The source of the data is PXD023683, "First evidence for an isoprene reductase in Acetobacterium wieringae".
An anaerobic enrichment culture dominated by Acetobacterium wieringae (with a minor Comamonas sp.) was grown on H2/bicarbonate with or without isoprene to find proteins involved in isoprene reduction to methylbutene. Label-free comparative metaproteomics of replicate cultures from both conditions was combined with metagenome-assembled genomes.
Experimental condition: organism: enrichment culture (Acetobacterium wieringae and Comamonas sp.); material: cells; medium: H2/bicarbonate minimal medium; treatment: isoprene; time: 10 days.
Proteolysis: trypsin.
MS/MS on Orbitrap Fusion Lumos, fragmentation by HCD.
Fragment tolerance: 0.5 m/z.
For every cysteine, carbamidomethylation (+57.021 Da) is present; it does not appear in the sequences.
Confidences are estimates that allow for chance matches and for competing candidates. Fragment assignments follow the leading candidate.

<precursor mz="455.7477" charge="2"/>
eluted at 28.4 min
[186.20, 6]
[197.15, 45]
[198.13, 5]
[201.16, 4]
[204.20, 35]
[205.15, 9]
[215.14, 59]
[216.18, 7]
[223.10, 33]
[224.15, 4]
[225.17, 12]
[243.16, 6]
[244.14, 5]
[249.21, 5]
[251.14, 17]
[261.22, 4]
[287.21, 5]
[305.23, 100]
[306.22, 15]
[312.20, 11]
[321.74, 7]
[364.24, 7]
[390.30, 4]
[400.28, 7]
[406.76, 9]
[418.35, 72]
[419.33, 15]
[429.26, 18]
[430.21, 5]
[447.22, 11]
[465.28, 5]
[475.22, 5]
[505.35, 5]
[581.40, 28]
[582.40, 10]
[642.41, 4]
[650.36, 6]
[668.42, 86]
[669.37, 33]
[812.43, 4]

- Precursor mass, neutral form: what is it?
  Evaluating 2 × (m/z − 1.00728) gives 909.481 Da.

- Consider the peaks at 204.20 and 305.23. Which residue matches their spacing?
  Delta = 101.03; match: threonine (T) (residue mass 101.05).

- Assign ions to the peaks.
  204.20 is y2 +GK | 305.23 is y3 +T | 418.35 is y4 +I | 581.40 is y5 +Y | 668.42 is y6 +S | 243.16 is b2 +EL | 186.20 is y2-H2O | 287.21 is y3-H2O | 400.28 is y4-H2O | 650.36 is y6-H2O | 225.17 is b2-H2O | 312.20 is b3-H2O | 475.22 is b4-H2O | 215.14 is a2 | 465.28 is a4 | 419.33 is y4 isotope | 582.40 is y5 isotope | 669.37 is y6 isotope

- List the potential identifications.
  ELSYITGK
Estimated confidence: very strong, 99%

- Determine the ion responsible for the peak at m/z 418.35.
  The peak at m/z 418.35 comes from y4, that is, the last 4 residues (ITGK), charge 1+.

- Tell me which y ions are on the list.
  y2, y3, y4, y5 and y6.

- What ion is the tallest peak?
  m/z 305.23 represents y3, namely the last 3 residues (TGK), charge 1+.